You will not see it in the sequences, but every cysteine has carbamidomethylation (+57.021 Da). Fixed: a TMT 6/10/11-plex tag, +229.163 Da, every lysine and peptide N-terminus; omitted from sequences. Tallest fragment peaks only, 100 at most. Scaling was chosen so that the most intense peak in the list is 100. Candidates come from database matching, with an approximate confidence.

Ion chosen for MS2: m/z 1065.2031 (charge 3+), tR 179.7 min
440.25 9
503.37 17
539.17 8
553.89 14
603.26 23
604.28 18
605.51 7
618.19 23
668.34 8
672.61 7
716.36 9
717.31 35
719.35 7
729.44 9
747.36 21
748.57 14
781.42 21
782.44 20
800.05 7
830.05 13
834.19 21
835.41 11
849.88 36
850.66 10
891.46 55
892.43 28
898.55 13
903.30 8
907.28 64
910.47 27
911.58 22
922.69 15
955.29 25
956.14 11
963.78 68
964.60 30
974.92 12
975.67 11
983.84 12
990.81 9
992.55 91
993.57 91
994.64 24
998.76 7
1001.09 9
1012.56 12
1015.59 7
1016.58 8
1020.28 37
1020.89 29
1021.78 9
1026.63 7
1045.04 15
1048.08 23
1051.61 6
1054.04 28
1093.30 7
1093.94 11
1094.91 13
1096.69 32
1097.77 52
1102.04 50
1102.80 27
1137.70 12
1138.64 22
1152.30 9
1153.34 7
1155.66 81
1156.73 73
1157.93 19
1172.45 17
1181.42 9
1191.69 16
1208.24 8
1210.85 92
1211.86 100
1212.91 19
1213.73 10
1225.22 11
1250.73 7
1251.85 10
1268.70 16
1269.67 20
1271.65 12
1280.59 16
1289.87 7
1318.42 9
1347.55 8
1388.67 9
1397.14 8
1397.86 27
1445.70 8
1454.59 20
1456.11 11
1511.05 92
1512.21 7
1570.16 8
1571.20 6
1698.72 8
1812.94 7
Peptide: PILDIEWNPFNEDLLYTGSEDTNIR (secure)
Modifications: only the fixed ones; Chemical formula: C141[13C]4H218N33[15N]O47; Theoretical neutral mass: 3192.5818 Da; Precursor error: +1.8 ppm; Intensity explained: 39%; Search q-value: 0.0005; Source protein: Coronin (PAPYR_8225, A0ABQ8UB24); Residues: 126-150
Fragment annotation: 503.37 is y(4), 747.36 is y(6), 891.46 is y(8), 992.55 is y(9), 1155.66 is y(10), 1268.70 is y(11), 440.25 is b(2), 668.34 is b(4), 781.42 is b(5), 910.47 is b(6), 1096.69 is b(7), 1210.85 is b(8), 849.88 is b(12)++, 1812.94 is b(13), 907.28 is b(13)++, 963.78 is b(14)++, 1020.28 is b(15)++, 1102.04 is b(16)++, 1152.30 is b(17)++, 729.44 is y(6)-H2O, 1250.73 is y(11)-H2O, 1289.87 is b(9)-H2O, 892.43 is y(8) isotope, 1156.73 is y(10) isotope

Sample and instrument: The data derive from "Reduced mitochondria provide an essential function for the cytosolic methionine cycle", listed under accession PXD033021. The origin of the sample is Paratrimastix pyriformis. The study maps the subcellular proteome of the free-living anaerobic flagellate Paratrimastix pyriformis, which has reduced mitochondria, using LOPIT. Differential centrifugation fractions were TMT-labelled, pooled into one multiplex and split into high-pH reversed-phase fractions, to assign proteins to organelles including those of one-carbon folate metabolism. Sample conditions: material: cells; tmt channels: differential centrifugation subcellular fractions (LOPIT). The digestion used trypsin. The measurements used Orbitrap Fusion as the mass spectrometer and CID for fragmentation. MS2 resolution: low (0.5 m/z tolerance).